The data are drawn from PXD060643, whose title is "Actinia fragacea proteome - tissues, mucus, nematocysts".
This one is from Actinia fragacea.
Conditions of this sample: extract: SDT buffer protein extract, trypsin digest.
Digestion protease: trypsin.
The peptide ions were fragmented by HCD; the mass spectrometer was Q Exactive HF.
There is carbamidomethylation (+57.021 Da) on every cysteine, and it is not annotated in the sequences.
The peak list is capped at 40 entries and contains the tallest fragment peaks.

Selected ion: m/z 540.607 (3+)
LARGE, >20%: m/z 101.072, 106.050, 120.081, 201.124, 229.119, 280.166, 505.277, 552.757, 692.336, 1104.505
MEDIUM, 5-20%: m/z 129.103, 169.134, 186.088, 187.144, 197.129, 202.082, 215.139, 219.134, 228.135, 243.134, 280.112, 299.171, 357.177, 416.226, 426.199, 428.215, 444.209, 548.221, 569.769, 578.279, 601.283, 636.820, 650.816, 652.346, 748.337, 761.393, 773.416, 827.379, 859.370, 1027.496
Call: DIQSIASHHDPVTIS
Probability correct: 99%
Mods: none; Elemental formula: C69H110N20O25; Calculated mass: 1618.7951 Da; Matched intensity: 56%; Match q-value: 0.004; Source protein: Uncharacterized protein LOC116295464 (LOC116295464, A0A6P8HUT7); Neutral mass: 1618.799 Da; Stretches of unproven order: D1-I2, I5-D10
Peak identities:
ion	m/z
imm. Q	101.07
y1	106.05
internal PV-CO	169.13
internal TI-CO	187.14
internal PV	197.13
a2	201.12
internal TI	215.14
y2	219.13
b2	229.12
b3	357.18
b4-H2O	426.20
b4	444.21
b10²⁺	552.76
b11²⁺	601.28
b12²⁺	650.82
b13-H2O²⁺	692.34
b10	1104.51